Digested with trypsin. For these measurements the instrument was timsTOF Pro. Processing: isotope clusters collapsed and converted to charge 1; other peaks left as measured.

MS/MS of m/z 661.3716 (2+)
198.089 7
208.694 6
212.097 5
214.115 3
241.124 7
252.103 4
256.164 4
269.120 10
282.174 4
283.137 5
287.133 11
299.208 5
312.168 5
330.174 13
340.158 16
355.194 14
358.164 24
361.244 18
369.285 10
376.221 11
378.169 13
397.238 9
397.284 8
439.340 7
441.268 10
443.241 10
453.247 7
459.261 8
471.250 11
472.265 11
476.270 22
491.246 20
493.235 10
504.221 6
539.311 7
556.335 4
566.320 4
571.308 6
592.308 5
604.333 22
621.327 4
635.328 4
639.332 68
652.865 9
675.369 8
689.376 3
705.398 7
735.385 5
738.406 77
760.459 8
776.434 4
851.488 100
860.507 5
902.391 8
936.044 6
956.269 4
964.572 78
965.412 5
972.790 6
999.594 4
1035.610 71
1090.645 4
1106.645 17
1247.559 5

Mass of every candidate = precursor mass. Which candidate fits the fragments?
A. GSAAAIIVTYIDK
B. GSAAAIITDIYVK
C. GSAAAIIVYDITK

C
Matched b and y ions per candidate: 8 for A, 7 for B and 10 for C.

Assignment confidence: very high, 99%
Labelled peaks: 198.089 [b3-H2O]; 256.164 [int(AAI)]; 269.120 [b4-H2O]; 287.133 [b4]; 340.158 [b5-H2O]; 361.244 [y3]; 376.221 [int(IVY)]; 453.247 [b6-H2O]; 471.250 [b6]; 476.270 [y4]; 491.246 [int(IVYD)]; 566.320 [b7-H2O]; 621.327 [y5-H2O]; 639.332 [y5]; 652.865 [parent-NH3^2+]; 738.406 [y6]; 851.488 [y7]; 964.572 [y8]; 1035.610 [y9]; 1106.645 [y10]